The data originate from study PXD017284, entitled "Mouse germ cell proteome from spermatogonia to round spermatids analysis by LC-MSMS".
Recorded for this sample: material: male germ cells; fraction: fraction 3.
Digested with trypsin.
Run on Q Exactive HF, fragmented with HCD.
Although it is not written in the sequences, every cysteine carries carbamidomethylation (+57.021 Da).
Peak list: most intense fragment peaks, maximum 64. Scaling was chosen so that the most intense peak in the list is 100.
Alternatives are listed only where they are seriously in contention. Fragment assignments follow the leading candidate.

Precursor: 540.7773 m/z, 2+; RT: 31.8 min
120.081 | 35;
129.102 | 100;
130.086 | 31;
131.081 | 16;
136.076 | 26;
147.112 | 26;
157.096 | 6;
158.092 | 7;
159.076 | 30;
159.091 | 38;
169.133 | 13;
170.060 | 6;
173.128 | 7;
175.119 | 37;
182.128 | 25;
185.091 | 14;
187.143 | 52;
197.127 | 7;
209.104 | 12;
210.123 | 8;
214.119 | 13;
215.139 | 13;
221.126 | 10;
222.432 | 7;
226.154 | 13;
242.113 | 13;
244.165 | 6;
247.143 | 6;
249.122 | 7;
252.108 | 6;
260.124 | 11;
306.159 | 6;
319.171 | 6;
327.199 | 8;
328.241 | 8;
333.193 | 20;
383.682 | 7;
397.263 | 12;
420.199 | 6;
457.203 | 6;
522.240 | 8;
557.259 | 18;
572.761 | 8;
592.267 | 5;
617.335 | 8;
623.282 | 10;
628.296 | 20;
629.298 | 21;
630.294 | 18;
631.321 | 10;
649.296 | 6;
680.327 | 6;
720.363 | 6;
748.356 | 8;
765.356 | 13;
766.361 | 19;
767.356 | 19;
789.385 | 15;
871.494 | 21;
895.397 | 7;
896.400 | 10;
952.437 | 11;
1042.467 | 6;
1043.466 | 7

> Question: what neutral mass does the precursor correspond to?
Subtract 1.00728 from the m/z and multiply the result by 2: 1079.540 Da.

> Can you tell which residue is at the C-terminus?
Lysine [K].

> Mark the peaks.
  147.112 y1 +K
  333.193 y2 +W
  617.335 y5 +ANV
  789.385 y7 +GN[Deamidated]
  952.437 y8 +Y
  649.296 b6
  748.356 b7 +V
  129.102 y1-H2O
  130.086 y1-NH3
  720.363 a7
  136.076 immonium Y
  159.091 immonium W

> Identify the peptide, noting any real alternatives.
- KYGN[Deamidated]ANVWK - 0.90
- KYGNAN[Deamidated]VWK - 0.05

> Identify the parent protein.
Serine/threonine-protein phosphatase 2A catalytic subunit alpha isoform (Ppp2ca, P63330), residues 136 to 144; number of other genes with the same peptide: 1.

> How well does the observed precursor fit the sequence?
We calculate m/z 540.7773, so the error is 0.0 ppm.